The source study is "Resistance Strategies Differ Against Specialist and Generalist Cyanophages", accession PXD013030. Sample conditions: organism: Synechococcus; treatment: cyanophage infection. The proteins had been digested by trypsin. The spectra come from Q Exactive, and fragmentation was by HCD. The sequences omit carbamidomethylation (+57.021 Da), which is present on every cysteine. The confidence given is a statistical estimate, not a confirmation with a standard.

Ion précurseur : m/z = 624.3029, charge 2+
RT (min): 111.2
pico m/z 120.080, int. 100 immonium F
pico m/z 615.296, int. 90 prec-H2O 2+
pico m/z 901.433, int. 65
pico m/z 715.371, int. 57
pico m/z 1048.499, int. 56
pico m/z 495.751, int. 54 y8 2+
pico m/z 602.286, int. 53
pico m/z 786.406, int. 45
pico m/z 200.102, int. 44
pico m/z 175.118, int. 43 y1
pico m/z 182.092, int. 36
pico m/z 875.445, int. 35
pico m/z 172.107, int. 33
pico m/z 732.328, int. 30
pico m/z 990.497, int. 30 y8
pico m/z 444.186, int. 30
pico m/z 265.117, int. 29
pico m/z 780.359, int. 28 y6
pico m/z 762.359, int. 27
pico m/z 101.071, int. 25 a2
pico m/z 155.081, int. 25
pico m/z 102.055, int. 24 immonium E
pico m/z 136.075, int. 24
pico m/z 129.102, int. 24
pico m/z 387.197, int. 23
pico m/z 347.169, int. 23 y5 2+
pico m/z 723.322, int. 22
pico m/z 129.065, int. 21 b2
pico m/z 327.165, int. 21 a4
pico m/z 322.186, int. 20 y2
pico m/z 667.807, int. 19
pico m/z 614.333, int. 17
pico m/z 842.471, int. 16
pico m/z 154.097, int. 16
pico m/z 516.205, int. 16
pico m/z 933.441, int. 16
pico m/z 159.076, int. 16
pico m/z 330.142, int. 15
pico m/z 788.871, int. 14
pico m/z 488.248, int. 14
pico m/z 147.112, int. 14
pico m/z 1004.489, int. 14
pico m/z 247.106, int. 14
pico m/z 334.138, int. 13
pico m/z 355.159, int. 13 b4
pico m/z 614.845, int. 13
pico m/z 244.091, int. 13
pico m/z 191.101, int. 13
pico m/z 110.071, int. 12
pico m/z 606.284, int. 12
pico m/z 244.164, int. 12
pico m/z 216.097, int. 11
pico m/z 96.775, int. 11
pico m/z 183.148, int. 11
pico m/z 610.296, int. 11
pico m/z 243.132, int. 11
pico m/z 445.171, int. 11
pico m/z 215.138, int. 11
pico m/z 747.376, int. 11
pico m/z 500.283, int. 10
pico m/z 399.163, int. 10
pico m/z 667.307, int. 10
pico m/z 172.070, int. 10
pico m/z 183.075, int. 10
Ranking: {"GAEPLSQQDFR": "99%"}
Modified residues: none | Monoisotopic mass: 1246.5942 Da | Precursor error: -2.4 ppm | Share of listed intensity explained: 31% | Bond coverage: 7 of 10 | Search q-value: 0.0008